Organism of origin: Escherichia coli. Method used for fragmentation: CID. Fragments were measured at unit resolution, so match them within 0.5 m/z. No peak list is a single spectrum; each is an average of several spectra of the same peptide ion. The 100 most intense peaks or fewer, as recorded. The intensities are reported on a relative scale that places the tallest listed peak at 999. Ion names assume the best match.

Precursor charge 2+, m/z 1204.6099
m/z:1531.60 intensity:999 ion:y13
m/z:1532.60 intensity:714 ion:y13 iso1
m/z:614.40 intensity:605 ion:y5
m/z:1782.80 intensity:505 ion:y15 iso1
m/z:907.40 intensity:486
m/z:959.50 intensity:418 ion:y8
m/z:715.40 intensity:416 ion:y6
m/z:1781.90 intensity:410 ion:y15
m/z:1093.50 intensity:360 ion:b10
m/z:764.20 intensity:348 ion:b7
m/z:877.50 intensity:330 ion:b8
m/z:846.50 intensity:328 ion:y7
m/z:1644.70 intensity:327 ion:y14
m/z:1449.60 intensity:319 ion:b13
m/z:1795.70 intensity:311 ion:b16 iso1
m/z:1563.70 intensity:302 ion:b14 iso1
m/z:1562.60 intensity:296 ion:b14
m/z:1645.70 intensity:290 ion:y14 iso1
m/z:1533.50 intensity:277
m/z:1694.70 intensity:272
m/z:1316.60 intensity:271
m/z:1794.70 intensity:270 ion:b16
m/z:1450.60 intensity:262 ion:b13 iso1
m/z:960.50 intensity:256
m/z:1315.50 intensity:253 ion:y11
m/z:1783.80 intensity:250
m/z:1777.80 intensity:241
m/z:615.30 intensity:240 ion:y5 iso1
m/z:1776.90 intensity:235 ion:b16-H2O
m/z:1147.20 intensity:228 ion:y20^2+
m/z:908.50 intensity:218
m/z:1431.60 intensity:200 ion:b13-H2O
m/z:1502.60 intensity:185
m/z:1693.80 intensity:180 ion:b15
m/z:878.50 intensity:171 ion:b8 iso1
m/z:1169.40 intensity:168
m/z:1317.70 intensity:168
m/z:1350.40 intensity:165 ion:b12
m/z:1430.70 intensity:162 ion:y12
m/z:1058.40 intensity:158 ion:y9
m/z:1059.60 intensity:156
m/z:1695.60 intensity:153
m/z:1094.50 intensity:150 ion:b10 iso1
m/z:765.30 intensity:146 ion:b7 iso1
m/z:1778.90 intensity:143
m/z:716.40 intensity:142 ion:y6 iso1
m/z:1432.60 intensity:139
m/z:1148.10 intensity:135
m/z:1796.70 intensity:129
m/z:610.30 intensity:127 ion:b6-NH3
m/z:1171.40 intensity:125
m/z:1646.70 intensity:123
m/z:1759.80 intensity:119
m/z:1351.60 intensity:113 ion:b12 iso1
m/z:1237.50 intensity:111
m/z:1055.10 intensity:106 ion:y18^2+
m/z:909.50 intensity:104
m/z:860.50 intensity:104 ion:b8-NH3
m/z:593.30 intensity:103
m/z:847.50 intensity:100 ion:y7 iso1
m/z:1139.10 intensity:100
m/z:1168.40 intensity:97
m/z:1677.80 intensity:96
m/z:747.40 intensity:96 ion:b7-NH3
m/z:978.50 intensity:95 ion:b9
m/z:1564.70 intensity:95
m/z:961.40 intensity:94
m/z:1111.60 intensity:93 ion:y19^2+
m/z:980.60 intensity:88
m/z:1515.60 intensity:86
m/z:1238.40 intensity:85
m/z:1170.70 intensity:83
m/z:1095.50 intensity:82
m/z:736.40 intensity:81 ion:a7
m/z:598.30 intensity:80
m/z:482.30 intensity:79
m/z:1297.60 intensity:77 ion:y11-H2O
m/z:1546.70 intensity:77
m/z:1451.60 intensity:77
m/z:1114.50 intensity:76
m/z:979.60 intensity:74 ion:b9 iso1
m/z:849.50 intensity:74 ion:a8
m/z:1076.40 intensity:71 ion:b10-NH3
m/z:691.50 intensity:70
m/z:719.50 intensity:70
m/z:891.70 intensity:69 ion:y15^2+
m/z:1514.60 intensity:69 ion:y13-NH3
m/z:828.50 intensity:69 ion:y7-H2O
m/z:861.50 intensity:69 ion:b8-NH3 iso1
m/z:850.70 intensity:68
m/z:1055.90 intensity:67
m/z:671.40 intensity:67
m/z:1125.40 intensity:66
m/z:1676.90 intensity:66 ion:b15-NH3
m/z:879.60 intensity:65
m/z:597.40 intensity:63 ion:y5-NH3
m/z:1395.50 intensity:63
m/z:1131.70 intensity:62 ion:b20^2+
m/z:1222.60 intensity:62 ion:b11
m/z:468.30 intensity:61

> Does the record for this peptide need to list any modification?
No modifications to list.

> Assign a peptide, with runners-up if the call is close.
DALNNVHITDEQVLMTPEQLK (prob. 99%)

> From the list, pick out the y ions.
y5, y6, y7, y8, y9, y11, y12, y13, y14, y15, y18, y19 and y20.

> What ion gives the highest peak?
The ion observed at m/z 1531.60 is y13. It represents the last 13 residues (TDEQVLMTPEQLK), charge 1+.